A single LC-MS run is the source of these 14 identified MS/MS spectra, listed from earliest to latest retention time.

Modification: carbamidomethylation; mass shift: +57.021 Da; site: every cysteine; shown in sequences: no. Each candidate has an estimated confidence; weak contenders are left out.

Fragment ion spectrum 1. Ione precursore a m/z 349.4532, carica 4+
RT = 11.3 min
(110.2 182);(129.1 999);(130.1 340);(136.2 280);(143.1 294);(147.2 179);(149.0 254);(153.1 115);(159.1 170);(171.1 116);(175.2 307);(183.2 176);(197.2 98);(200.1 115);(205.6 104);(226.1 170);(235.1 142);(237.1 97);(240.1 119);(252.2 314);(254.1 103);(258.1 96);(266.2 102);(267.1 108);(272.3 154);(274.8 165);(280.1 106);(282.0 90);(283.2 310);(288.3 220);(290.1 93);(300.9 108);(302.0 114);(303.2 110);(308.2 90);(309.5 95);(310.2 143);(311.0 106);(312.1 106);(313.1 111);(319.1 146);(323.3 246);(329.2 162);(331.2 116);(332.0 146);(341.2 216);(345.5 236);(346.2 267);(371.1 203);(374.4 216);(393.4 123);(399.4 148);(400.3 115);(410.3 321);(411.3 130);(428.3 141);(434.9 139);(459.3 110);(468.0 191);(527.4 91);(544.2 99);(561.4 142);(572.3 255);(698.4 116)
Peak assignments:
m/z 110.2: Imm-H
m/z 129.1: y1-H2O
m/z 136.2: Imm-Y
m/z 147.2: y1
m/z 310.2: y2
m/z 341.2: b3
m/z 399.4: y6 2+
m/z 410.3: b4-H2O
m/z 428.3: b4
m/z 434.9: y7 2+
m/z 527.4: b5
m/z 561.4: y4
m/z 698.4: y5
Possible sequences:
1) KVLSVAVHNHYK, 0.99
Mass error: +0.5 ppm; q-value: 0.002; Species: Methylorubrum extorquens; Stretches of unproven order: K1-L3, N9-H10

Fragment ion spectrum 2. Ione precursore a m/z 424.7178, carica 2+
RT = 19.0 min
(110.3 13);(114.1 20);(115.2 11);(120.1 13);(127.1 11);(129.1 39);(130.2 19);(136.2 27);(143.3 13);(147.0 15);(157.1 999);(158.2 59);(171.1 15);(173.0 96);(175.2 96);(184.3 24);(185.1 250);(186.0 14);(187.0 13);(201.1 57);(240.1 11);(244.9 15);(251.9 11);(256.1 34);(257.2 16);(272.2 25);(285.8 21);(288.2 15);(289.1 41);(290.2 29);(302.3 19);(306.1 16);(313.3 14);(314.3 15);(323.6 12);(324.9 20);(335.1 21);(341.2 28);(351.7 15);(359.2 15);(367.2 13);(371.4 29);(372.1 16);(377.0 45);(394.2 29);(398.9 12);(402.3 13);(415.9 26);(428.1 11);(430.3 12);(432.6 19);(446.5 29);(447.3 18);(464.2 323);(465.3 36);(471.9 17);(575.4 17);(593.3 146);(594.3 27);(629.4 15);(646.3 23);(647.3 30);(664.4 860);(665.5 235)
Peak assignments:
m/z 157.1: a2 or y1-H2O
m/z 175.2: y1
m/z 185.1: b2
m/z 256.1: b3
m/z 289.1: y2-NH3
m/z 377.0: y3
m/z 415.9: precursor-H2O 2+
m/z 464.2: y4
m/z 465.3: y4 M+1
m/z 593.3: y5
m/z 594.3: y5 M+1
m/z 647.3: y6-NH3
m/z 664.4: y6
m/z 665.5: y6 M+1
Possible sequences:
1) AIAESAMR, 0.99
Mass error: -1.3 ppm; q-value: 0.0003; Stretches of unproven order: A1-I2, A6-M7

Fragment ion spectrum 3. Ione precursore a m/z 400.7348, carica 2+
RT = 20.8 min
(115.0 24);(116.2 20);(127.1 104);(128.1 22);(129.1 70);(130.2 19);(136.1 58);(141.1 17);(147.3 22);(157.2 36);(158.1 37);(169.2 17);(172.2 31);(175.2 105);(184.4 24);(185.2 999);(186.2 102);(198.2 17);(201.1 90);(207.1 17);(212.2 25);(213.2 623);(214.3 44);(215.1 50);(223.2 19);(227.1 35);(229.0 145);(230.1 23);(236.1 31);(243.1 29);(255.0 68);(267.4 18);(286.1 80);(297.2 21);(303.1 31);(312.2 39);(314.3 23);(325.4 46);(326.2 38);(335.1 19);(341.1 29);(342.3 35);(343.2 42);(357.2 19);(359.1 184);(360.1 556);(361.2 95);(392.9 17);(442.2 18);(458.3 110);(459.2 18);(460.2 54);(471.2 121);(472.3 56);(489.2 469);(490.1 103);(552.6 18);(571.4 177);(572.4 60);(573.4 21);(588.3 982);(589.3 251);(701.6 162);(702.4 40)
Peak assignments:
m/z 157.2: y1-H2O
m/z 158.1: y1-NH3
m/z 175.2: y1
m/z 185.2: a2
m/z 213.2: b2
m/z 215.1: y2-NH3
m/z 303.1: y3
m/z 312.2: b3
m/z 343.2: y4-NH3
m/z 360.1: y4
m/z 361.2: y4 M+1
m/z 471.2: y5-H2O
m/z 489.2: y5
m/z 490.1: y5 M+1
m/z 571.4: y6-NH3
m/z 572.4: y6-NH3 M+1
m/z 588.3: y6
m/z 589.3: y6 M+1
m/z 701.6: y7
m/z 702.4: y7 M+1
Possible sequences:
1) VLVEGAGR, 0.99
Mass error: -0.2 ppm; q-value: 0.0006; Species: Methylorubrum extorquens; Stretches of unproven order: A6-G7

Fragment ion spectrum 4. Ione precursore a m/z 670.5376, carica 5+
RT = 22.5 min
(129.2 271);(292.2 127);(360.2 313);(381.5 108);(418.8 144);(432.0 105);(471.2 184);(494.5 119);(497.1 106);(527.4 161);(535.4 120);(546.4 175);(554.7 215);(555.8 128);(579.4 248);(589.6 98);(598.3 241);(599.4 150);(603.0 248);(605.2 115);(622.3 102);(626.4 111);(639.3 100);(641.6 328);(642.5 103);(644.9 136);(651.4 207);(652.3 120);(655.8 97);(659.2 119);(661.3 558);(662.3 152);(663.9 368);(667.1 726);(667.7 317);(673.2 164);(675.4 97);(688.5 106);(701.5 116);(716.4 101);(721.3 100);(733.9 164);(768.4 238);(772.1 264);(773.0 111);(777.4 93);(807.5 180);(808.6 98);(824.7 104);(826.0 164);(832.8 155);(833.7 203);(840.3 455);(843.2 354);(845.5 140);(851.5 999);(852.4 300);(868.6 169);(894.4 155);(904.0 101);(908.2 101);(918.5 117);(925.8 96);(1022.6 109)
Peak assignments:
m/z 471.2: y4
m/z 598.3: b6
m/z 639.3: b13 2+
m/z 651.4: b7-H2O
m/z 663.9: y12 2+
m/z 667.1: precursor-H2O 5+
m/z 701.5: y6
m/z 768.4: b15 2+
m/z 772.1: y14 2+
m/z 807.5: y15 2+
m/z 832.8: b16 2+
m/z 843.2: y16 2+
m/z 851.5: y24 3+
m/z 868.6: b17 2+
m/z 894.4: b9 or y25 3+
m/z 904.0: b18 2+
Possible sequences:
1) RPGASEAKPVRGAEEEAASERPGGEETEARPK, 0.90
Mass error: +1.8 ppm; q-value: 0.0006; Species: Methylorubrum extorquens; Stretches of unproven order: R1-E6, A7-K8, P9-A13, S19-E20, R21-E26, T27-E28, A29-K32

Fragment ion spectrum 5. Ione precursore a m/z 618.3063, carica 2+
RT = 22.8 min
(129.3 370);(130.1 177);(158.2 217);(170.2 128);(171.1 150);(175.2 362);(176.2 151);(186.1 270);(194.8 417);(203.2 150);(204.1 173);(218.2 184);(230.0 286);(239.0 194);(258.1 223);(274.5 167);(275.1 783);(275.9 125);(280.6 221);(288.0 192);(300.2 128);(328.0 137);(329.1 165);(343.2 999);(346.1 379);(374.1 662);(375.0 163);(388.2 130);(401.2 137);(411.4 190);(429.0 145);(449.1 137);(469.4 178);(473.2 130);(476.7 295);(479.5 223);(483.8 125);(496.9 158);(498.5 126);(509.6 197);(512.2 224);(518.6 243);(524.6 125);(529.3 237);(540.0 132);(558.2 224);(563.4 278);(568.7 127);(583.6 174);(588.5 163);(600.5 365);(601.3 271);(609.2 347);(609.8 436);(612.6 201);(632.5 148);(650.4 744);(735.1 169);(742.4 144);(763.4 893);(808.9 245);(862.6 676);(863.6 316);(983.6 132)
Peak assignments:
m/z 204.1: y2
m/z 258.1: b2-NH3
m/z 275.1: b2
m/z 346.1: a3
m/z 374.1: b3
m/z 375.0: b3 M+1
m/z 449.1: y5
m/z 473.2: b4
m/z 563.4: y7
m/z 609.2: precursor-H2O 2+
m/z 650.4: y8
m/z 763.4: y9
m/z 862.6: y10
m/z 863.6: y10 M+1
Possible sequences:
1) CNVVISGGTGSGK, 0.99
Mass error: +0.4 ppm; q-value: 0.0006; Stretches of unproven order: C1-N2, T9-S11, G12-K13

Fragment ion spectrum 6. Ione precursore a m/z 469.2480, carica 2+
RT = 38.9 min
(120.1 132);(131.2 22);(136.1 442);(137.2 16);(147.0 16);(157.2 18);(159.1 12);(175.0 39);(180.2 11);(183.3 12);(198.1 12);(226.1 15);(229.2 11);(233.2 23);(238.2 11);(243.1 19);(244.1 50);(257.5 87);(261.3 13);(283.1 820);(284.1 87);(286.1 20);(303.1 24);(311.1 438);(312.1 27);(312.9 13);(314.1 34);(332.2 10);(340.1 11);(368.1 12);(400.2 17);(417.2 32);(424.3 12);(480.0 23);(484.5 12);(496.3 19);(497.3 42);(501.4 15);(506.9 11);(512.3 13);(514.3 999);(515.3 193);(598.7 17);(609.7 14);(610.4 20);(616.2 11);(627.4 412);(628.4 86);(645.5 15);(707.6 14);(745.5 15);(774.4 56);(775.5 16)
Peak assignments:
m/z 120.1: Imm-F
m/z 175.0: y1
m/z 257.5: y4 2+
m/z 283.1: a2
m/z 303.1: y2
m/z 311.1: b2
m/z 314.1: y5 2+
m/z 417.2: y3
m/z 497.3: y4-NH3
m/z 514.3: y4
m/z 515.3: y4 M+1
m/z 627.4: y5
m/z 628.4: y5 M+1
m/z 774.4: y6
m/z 775.5: y6 M+1
Possible sequences:
1) YFLPNQR, 0.99
Mass error: -0.3 ppm; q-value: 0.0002; Species: Methylorubrum extorquens; Stretches of unproven order: none

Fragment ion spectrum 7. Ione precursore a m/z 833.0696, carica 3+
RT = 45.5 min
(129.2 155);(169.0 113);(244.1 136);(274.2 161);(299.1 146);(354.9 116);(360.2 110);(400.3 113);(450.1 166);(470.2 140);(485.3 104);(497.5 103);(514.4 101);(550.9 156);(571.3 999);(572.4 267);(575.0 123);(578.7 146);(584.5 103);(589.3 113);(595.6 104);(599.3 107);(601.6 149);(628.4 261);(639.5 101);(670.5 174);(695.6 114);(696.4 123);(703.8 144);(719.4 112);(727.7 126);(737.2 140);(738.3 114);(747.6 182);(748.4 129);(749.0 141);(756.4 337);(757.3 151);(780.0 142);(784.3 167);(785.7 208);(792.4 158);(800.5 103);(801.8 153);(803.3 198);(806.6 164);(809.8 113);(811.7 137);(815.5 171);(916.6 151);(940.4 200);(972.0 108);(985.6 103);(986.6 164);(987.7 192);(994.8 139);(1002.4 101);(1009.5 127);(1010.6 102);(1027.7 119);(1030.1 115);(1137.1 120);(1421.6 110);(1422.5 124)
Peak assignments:
m/z 274.2: y2
m/z 514.4: b10 2+
m/z 571.3: y5
m/z 572.4: y5 M+1
m/z 589.3: b12-H2O 2+
m/z 703.8: b14-H2O 2+
m/z 784.3: y7 or b16 2+
m/z 792.4: b8-NH3
m/z 940.4: b9
m/z 1002.4: y9
Possible sequences:
1) HGLSQTGQMSPATQAAM[Oxidation]NVPAEVR, 0.90
Mass error: +0.8 ppm; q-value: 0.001; Species: Methylorubrum extorquens; Stretches of unproven order: H1-M9, P11-A15, A16-V19, P20-E22, V23-R24

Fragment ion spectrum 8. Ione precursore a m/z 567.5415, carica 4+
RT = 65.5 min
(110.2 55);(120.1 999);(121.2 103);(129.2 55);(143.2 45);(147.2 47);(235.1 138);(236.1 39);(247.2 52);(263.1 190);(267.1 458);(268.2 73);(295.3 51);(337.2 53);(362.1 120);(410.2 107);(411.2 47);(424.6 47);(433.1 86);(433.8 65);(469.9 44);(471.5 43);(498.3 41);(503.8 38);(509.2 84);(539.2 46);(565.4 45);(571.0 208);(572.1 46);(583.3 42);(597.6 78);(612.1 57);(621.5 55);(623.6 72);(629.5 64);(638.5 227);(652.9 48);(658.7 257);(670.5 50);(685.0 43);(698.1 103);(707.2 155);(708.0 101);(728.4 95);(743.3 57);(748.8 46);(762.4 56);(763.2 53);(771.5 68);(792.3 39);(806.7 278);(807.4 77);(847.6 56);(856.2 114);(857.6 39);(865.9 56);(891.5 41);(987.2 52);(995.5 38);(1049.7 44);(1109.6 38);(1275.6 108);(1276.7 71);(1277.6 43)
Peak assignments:
m/z 110.2: Imm-H
m/z 120.1: Imm-F
m/z 129.2: y1-H2O
m/z 147.2: y1
m/z 267.1: a2
m/z 295.3: b2
m/z 410.2: b3
m/z 433.1: y7 2+
m/z 498.3: y4
m/z 539.2: b4-H2O
m/z 571.0: y15 3+
m/z 597.6: y5
m/z 638.5: y11 2+
m/z 658.7: y17 3+
m/z 698.1: y12-H2O 2+
m/z 707.2: y12 2+
m/z 728.4: y6
m/z 806.7: y14 2+
m/z 856.2: y15 2+
m/z 987.2: y17 2+
m/z 1049.7: y9
m/z 1275.6: y11
m/z 1276.7: y11 M+1
Possible sequences:
1) FFDFVAQHPEAIHMVTHLK, 0.99
Mass error: +0.5 ppm; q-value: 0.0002; Species: Methylorubrum extorquens; Stretches of unproven order: A6-Q7, P9-E10, A11-I12, T16-L18

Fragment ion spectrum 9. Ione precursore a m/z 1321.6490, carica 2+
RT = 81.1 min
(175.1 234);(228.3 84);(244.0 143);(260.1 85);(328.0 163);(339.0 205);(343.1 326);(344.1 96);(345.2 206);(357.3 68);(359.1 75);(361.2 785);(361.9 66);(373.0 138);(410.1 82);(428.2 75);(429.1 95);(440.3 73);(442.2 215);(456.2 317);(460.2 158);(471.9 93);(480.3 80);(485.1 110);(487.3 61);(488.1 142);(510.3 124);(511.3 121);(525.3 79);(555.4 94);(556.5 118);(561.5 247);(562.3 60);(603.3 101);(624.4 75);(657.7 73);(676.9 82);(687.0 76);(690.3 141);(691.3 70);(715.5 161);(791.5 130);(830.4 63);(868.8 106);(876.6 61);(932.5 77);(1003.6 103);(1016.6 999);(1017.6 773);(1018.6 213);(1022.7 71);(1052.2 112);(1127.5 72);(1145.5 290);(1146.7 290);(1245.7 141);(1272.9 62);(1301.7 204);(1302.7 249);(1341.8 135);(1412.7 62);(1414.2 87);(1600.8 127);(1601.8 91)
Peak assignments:
m/z 175.1: y1
m/z 328.0: b3
m/z 343.1: y2-H2O
m/z 357.3: a4
m/z 361.2: y2
m/z 428.2: a5
m/z 442.2: y3-H2O
m/z 456.2: b5
m/z 460.2: y3
m/z 555.4: b6
m/z 561.5: y4
m/z 562.3: y4 M+1
m/z 690.3: y5
m/z 691.3: y5 M+1
m/z 715.5: b7 or y12 2+
m/z 791.5: y6
m/z 1016.6: y8
m/z 1017.6: y8 M+1
m/z 1127.5: y9-H2O
m/z 1145.5: y9
m/z 1301.7: y11
m/z 1341.8: b13
m/z 1412.7: y12-NH3
m/z 1600.8: y14
m/z 1601.8: y14 M+1
Possible sequences:
1) VLDGAVCVLDGNQGVEPQTETVWR, 0.99
Mass error: +1.1 ppm; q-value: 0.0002; Species: Methylorubrum extorquens; Stretches of unproven order: V1-D3, G4-A5, C7-D10, G11-Q13, G14-V15, P17-Q18

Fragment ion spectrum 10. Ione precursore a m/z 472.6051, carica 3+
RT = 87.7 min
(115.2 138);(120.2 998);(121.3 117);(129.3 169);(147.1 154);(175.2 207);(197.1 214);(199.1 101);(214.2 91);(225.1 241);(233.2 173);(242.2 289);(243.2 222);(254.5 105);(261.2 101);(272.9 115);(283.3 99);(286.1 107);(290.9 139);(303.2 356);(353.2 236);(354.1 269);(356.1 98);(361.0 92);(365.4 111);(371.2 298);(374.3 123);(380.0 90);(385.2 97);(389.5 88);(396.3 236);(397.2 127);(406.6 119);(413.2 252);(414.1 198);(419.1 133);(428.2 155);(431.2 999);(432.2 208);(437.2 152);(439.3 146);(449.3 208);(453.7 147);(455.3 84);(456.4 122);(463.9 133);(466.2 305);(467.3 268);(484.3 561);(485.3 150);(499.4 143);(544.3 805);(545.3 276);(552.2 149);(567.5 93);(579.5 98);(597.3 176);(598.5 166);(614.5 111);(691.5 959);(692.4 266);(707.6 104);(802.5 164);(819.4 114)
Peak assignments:
m/z 120.2: Imm-F
m/z 175.2: y1
m/z 214.2: a2
m/z 225.1: b2-NH3
m/z 242.2: b2
m/z 272.9: y4 2+
m/z 286.1: y2-NH3
m/z 303.2: y2
m/z 353.2: b3-H2O
m/z 371.2: b3
m/z 431.2: y3
m/z 432.2: y3 M+1
m/z 484.3: b4
m/z 485.3: b4 M+1
m/z 544.3: y4
m/z 545.3: y4 M+1
m/z 597.3: b5
m/z 691.5: y5
m/z 692.4: y5 M+1
m/z 819.4: y6
Possible sequences:
1) QLELLQFIQQR, 0.99
Mass error: +0.2 ppm; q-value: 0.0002; Species: Methylorubrum extorquens; Stretches of unproven order: Q1-L2

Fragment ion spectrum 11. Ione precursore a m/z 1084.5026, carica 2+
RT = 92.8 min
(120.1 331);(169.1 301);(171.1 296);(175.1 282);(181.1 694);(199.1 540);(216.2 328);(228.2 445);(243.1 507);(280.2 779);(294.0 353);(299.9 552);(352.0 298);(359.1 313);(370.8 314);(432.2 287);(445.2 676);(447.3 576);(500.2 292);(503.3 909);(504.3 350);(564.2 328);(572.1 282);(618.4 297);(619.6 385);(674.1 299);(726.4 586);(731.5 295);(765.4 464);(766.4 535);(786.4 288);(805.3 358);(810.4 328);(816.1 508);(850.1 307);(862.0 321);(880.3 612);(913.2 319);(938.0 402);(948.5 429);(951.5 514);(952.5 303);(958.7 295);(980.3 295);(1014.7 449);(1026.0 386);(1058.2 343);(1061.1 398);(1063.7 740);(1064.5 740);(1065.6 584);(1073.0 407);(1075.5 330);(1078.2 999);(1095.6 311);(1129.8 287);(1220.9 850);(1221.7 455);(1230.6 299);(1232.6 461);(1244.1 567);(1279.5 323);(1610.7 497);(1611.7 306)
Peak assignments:
m/z 120.1: Imm-F
m/z 171.1: a2
m/z 175.1: y1
m/z 181.1: b2-H2O
m/z 199.1: b2
m/z 280.2: b3-H2O
m/z 432.2: y4
m/z 445.2: b4
m/z 503.3: y5
m/z 504.3: y5 M+1
m/z 618.4: y6
m/z 765.4: y7
m/z 948.5: b8
m/z 951.5: y9
m/z 952.5: y9 M+1
m/z 1064.5: y10
m/z 1065.6: y10 M+1
m/z 1075.5: precursor-H2O 2+
m/z 1610.7: y15
m/z 1611.7: y15 M+1
Possible sequences:
1) PTVFLDCDGVLADFDAGAER, 0.99
Mass error: +0.7 ppm; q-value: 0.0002; Species: Methylorubrum extorquens; Stretches of unproven order: P1-T2, V3-F4, D6-D8, G9-V10, A12-D13, G17-E19

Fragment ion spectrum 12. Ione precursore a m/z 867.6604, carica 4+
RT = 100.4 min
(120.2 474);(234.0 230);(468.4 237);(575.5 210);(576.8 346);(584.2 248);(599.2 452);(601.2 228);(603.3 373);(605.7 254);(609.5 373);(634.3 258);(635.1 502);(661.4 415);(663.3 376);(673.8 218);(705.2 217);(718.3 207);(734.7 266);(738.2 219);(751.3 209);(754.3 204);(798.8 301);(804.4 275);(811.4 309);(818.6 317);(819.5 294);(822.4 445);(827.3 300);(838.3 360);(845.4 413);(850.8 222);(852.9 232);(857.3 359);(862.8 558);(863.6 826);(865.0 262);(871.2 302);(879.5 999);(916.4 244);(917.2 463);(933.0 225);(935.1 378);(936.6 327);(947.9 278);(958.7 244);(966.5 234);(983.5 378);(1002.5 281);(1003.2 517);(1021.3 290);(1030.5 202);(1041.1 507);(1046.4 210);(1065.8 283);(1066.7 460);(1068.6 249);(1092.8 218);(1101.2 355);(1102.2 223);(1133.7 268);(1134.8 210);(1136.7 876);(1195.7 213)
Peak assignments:
m/z 120.2: Imm-F
m/z 468.4: b9 2+
m/z 609.5: y5
m/z 634.3: b12 2+
m/z 734.7: y22 3+
m/z 751.3: b7
m/z 804.4: b8-H2O or y8-H2O
m/z 822.4: y8 or b8
m/z 845.4: y25 3+
m/z 850.8: y17 2+
m/z 863.6: precursor-H2O 4+
m/z 879.5: y9
m/z 916.4: y18 2+
m/z 1065.8: y21 2+
m/z 1101.2: y22 2+
m/z 1136.7: y23 2+
Possible sequences:
1) FCASGLDAINFAAAQVMAGQHDLTVGGGVESMSR, 0.90
Mass error: +1.6 ppm; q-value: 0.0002; Stretches of unproven order: F1-D7, A8-I9, N10-F11, A14-V16, A18-V25, G26-V29, E30-R34

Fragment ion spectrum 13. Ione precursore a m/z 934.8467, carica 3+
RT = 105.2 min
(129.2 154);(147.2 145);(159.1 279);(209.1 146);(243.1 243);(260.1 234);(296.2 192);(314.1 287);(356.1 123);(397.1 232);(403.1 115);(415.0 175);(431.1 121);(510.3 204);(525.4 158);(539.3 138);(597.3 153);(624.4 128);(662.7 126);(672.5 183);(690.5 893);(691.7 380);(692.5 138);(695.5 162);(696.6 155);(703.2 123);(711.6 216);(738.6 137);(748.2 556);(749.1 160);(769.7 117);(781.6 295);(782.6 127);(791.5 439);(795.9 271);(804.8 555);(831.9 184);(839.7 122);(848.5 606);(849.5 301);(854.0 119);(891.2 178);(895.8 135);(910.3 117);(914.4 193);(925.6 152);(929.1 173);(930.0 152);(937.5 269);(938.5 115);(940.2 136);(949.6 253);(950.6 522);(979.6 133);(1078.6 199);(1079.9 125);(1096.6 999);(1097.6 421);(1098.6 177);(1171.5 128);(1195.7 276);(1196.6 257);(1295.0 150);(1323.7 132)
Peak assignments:
m/z 147.2: y1
m/z 159.1: Imm-W
m/z 243.1: b2
m/z 260.1: y2
m/z 296.2: b3-H2O
m/z 314.1: b3
m/z 662.7: b13 2+
m/z 690.5: y6
m/z 691.7: y6 M+1
m/z 748.2: b15 2+
m/z 781.6: b7
m/z 782.6: b7 M+1
m/z 791.5: y7
m/z 804.8: b16 2+
m/z 848.5: y8
m/z 849.5: y8 M+1
m/z 854.0: b17 2+
m/z 929.1: precursor-H2O 3+
m/z 937.5: b9
m/z 938.5: b9 M+1
m/z 949.6: y9
m/z 1078.6: y10-H2O
m/z 1096.6: y10
m/z 1097.6: y10 M+1
m/z 1195.7: y11
m/z 1323.7: b13
Possible sequences:
1) NKAPLWAGVLTTAGNLVFTGTPEGFLK, 0.99
Mass error: +2.4 ppm; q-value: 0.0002; Stretches of unproven order: N1-K2, P4-A7, G8-V9, L10-A13, G14-N15, P22-F25

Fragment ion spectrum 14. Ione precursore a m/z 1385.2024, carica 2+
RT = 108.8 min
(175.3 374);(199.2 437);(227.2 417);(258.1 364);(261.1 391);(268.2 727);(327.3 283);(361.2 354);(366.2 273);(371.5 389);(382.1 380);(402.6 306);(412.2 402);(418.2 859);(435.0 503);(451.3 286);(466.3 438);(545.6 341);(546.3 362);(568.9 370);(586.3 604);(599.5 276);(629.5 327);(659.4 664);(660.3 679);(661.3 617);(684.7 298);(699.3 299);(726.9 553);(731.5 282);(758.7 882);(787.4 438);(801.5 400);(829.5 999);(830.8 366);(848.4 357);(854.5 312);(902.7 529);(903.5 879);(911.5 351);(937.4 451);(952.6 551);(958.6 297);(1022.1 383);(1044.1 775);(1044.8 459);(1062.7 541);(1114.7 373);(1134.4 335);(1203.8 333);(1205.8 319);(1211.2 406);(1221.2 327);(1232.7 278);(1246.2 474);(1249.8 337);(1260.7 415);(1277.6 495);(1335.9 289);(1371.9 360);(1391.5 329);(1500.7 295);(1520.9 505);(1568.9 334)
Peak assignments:
m/z 175.3: y1
m/z 199.2: a2
m/z 227.2: b2
m/z 361.2: y2
m/z 418.2: y3
m/z 546.3: y4
m/z 659.4: y5
m/z 699.3: y13-H2O 2+
m/z 829.5: y7
m/z 952.6: b9-H2O
m/z 1114.7: y10
Possible sequences:
1) IIATVDDLEALAEDDAADVAVLQGWR, 0.90
Mass error: +1.2 ppm; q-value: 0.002; Species: Methylorubrum extorquens; Stretches of unproven order: A3-A16, A17-V19, A20-V21

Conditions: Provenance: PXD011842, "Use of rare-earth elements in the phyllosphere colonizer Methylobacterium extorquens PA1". Source species: Methylorubrum extorquens PA1. Conditions of this sample: strain: PA1; material: bacterial cells. Peptides were produced with trypsin as the protease. For these measurements the instrument was Orbitrap Fusion and fragmentation was done by HCD. Low-resolution MS/MS; allow 0.5 m/z on fragment masses.